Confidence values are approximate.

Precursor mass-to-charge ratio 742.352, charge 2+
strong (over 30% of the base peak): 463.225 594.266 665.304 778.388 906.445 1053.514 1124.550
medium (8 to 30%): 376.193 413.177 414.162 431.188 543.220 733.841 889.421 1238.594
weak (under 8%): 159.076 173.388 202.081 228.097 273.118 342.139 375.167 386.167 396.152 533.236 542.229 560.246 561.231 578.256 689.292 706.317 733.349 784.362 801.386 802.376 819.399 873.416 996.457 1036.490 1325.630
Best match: GTSNAFQLAMSSNR [confident, 99%]
Modified residues: none; Elemental formula: C60H98N20O22S; Matched intensity: 92%; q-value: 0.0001; Taxon: Ferrimicrobium acidiphilum; Order taken from the database: G1-T2, S12-R14
Ions assigned: 376.193 (y3 +SNR); 463.225 (y4 +S); 594.266 (y5 +M); 665.304 (y6 +A); 778.388 (y7 +L); 906.445 (y8 +Q); 1053.514 (y9 +F); 1124.550 (y10 +A); 1238.594 (y11 +N); 1325.630 (y12 +S); 159.076 (b2 +GT); 431.188 (b5 +SNA); 578.256 (b6 +F); 706.317 (b7 +Q); 819.399 (b8 +L); 889.421 (y8-17); 1036.490 (y9-17); 228.097 (b3-18); 342.139 (b4-18); 413.177 (b5-18); 414.162 (b5-17); 560.246 (b6-18); 561.231 (b6-17); 689.292 (b7-17); 801.386 (b8-18); 802.376 (b8-17); 873.416 (b9-17); 733.349 (prec-18^2+); 733.841 (prec-17^2+); 202.081 (SN internal); 273.118 (SNA internal)

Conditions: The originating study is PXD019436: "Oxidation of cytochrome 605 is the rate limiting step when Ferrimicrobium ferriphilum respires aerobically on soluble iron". Sampled organism(s): Ferrimicrobium acidiphilum DSM 19497. Experimental condition: run type: fraction series; strain: DSM 19497; material: cells; fraction: basic reverse phase fraction 11. Peptides were produced with trypsin as the protease. Acquisition: HCD on Orbitrap Fusion.